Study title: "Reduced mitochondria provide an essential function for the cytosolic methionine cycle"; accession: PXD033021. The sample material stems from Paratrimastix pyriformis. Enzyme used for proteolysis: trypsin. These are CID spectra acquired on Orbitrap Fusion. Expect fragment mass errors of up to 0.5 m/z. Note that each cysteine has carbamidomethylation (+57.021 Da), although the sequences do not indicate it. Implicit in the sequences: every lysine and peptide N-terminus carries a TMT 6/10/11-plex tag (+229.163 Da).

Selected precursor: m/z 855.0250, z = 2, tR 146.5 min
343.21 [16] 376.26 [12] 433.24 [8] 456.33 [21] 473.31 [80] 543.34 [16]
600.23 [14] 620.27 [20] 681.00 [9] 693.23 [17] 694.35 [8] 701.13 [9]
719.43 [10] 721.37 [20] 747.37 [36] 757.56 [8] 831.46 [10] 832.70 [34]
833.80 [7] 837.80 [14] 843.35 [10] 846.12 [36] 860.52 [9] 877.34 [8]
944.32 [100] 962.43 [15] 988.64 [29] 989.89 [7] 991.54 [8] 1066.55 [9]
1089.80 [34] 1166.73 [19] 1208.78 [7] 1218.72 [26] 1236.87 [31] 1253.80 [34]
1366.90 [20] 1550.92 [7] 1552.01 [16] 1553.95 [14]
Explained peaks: 343.21 -> b1, 376.26 -> y1, 456.33 -> b2, 473.31 -> y2, 543.34 -> b3, 600.23 -> b4, 620.27 -> y3, 719.43 -> a5, 721.37 -> y4, 747.37 -> b5, 831.46 -> y5-H2O, 846.12 -> precursor-H2O++, 860.52 -> b6, 962.43 -> y6, 988.64 -> b7, 1089.80 -> b8, 1166.73 -> y8, 1208.78 -> a9, 1218.72 -> b9-H2O, 1236.87 -> b9, 1253.80 -> y9, 1366.90 -> y10
Best hit: LLSGFLQTFPK [high]
Modifications: only the fixed ones | Formula: C77[13C]8H135N15[15N]2O19 | Theoretical neutral mass: 1708.0329 Da | Mass error: +1.5 ppm | Share of listed intensity explained: 64% | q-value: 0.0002 | Protein match: Tetratricopeptide repeat protein 30A (PAPYR_3012, A0ABQ8UNL4) | Measured neutral mass: 1708.035 Da | Order taken from the database: none